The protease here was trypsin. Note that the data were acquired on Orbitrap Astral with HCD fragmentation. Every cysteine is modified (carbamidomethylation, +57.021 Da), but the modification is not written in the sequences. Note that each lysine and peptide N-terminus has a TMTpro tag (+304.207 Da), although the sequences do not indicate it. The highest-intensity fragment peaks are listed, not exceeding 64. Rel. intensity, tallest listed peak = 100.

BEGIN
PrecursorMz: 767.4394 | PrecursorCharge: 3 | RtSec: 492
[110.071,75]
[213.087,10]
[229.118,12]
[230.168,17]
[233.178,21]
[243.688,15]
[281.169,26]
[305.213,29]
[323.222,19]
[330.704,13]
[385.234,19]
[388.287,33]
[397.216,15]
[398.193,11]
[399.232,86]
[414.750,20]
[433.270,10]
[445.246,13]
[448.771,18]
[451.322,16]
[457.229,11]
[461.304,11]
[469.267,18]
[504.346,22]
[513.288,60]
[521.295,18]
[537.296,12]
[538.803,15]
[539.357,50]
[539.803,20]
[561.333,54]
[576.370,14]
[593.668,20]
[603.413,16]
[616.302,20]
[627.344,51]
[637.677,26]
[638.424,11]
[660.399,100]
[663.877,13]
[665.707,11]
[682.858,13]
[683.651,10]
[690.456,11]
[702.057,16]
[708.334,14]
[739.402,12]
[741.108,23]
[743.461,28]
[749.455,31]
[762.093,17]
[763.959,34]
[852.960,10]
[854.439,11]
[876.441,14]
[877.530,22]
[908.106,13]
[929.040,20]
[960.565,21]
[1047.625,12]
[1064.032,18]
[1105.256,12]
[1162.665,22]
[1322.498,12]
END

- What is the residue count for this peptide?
  Number of residues: 15.

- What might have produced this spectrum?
  QQVHVELDVAKPDLT
Confidence in the match: 99%

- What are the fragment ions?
  877.530 (y5) | 1047.625 (y7) | 1162.665 (y8) | 433.270 (b1) | 561.333 (b2) | 660.399 (b3) | 399.232 (b4^2) | 448.771 (b5^2) | 513.288 (b6^2) | 627.344 (b8^2) | 457.229 (int. VELD) | 603.413 (int. VAK) | 110.071 (imm H) | 305.213 (tag ion)

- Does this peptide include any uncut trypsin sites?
  None were missed.

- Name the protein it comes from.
  Glial fibrillary acidic protein (GFAP, P14136), residues 218 to 232.

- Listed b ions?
  b1, b2, b3, b4, b5, b6 and b8.